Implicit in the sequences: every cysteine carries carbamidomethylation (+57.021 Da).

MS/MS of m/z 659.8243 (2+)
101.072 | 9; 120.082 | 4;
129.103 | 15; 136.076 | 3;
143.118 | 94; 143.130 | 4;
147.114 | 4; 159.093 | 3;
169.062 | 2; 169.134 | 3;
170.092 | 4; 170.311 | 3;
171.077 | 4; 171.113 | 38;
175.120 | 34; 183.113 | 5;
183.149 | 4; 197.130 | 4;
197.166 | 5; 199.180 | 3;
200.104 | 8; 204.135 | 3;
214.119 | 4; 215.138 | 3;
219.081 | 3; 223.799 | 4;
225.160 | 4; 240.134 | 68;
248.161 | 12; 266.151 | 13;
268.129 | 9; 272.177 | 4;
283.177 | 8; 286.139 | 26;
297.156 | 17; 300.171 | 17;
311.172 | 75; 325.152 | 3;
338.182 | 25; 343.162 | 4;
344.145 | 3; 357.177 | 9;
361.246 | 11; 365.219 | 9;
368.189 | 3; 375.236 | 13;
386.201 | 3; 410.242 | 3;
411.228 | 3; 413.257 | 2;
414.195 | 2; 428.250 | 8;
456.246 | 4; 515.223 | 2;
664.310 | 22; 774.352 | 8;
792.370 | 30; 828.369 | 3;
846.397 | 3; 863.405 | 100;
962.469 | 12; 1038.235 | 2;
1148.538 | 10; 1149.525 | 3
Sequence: GLS[Formyl]AVAQCESLR
Confidence: 90%
Mods: formylation on S3; Backbone bonds with an ion: 8 of 11; Neutral mass: 1317.634 Da
Ions assigned: 101.072: imm. Q | 143.118: a2 | 171.113: b2 | 175.120: y1 | 200.104: int(AQ) | 268.129: b3-H2O | 286.139: b3 | 357.177: b4 | 375.236: y3 | 428.250: a5 | 456.246: b5 | 664.310: y5 | 774.352: y6-H2O | 792.370: y6 | 863.405: y7 | 962.469: y8 | 1148.538: y10

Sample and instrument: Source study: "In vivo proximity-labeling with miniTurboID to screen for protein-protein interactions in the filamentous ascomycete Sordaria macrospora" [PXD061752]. Sample source (organism): Sordaria macrospora. Recorded for this sample: material: mycelium, biotin affinity-enriched proteins; medium: Biomalt maize medium. Proteolytic enzyme: trypsin. Spectrometer: Q Exactive HF. Peaks come from MaxQuant's processed lists, in which most multiply charged fragments are given as 1+.